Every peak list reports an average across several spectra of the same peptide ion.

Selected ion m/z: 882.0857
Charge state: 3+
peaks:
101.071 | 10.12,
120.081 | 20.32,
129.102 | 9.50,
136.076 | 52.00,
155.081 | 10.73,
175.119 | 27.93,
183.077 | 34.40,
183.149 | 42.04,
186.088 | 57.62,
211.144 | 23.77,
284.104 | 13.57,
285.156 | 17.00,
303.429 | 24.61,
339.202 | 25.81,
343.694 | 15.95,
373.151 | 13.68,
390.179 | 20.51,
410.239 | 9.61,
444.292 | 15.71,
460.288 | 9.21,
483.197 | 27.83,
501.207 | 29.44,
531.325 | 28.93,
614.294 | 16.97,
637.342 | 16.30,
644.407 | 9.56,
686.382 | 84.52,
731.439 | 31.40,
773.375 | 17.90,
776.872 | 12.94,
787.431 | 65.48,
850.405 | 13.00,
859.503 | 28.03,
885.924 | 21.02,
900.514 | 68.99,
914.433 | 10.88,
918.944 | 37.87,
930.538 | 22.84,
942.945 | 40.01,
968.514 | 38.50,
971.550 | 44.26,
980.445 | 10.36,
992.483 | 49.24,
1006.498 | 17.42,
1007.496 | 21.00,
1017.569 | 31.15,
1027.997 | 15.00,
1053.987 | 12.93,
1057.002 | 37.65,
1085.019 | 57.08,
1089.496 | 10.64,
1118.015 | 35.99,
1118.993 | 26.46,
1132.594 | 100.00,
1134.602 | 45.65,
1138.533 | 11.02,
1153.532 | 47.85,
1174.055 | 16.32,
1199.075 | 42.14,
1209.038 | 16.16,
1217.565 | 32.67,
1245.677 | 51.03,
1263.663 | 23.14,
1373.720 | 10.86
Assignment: PLQAGAFNYTLNRDSDEDWYLR 0.90
Modified residues: none
Chemical formula: C118H170N32O38
Theoretical neutral mass: 2643.2354 Da
Backbone bonds with an ion: 8 of 21
Residues the ladder does not order: P1-L2, N8-D18, W19-L21
Peak annotations: 175.119 = y1, 637.342 = y4, 980.445 = y15^2, 1053.987 = y16^2, 1089.496 = y17^2, 1118.015 = y18^2, 1153.532 = y19^2, 1217.565 = y20^2, 211.144 = b2, 339.202 = b3, 410.239 = b4, 1209.038 = y20-NH3^2, 183.149 = a2, 390.179 = GAFN internal, 101.071 = imm. Q, 120.081 = imm. F, 136.076 = imm. Y

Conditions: In terms of species, the sample is from Escherichia coli. Precursors were fragmented using HCD.